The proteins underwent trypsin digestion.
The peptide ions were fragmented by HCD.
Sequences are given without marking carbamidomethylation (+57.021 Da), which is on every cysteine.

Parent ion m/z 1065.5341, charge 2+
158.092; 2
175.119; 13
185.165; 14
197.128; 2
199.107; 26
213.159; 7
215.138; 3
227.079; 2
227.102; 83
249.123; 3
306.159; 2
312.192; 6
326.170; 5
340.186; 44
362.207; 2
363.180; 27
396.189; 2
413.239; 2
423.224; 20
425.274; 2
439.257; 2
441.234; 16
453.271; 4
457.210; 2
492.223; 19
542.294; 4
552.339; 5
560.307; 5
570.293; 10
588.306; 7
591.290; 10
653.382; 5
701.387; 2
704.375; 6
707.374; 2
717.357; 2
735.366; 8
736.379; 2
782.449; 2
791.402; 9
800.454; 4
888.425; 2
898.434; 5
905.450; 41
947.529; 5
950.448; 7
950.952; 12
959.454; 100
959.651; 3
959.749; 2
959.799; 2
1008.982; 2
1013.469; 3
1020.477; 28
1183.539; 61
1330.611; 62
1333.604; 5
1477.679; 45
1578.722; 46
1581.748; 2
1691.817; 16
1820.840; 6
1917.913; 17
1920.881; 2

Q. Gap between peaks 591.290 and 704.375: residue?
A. Here the gap is 113.085, a match for leucine or isoleucine (L/I) with its residue mass of 113.084.

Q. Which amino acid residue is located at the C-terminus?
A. Arginine, R.

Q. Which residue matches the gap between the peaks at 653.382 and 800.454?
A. The gap comes to 147.072. The residue that fits is phenylalanine (F), residue mass 147.068.

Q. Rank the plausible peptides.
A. IVPELTFFYDNSLVEGMR (confidence 99%)

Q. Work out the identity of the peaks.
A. {"158.092": "y1-NH3", "175.119": "y1", "185.165": "a2", "197.128": "internal VP", "199.107": "internal PE-CO", "213.159": "b2", "215.138": "internal LT", "227.102": "internal PE", "249.123": "internal TF", "306.159": "y2", "326.170": "internal VPE", "340.186": "internal PEL", "362.207": "internal LTF", "363.180": "y3", "396.189": "internal TFF", "439.257": "b4", "441.234": "internal PELT", "492.223": "y4", "552.339": "b5", "588.306": "internal PELTF", "591.290": "y5", "653.382": "b6", "704.375": "y6", "735.366": "internal PELTFF", "782.449": "b7-H2O", "791.402": "y7", "800.454": "b7", "888.425": "y8-NH3", "905.450": "y8", "947.529": "b8", "950.448": "y16-H2O^2", "950.952": "y16-H2O^2+i", "959.454": "y16^2", "1008.982": "y17^2", "1020.477": "y9", "1183.539": "y10", "1330.611": "y11", "1477.679": "y12", "1578.722": "y13", "1691.817": "y14", "1820.840": "y15", "1917.913": "y16"}

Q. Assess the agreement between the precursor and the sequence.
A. Calculated m/z: 1065.5324; error: +1.6 ppm.

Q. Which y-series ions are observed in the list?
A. y1, y2, y3, y4, y5, y6, y7, y8, y9, y10, y11, y12, y13, y14, y15, y16 and y17.

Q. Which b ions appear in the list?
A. b2, b4, b5, b6, b7 and b8.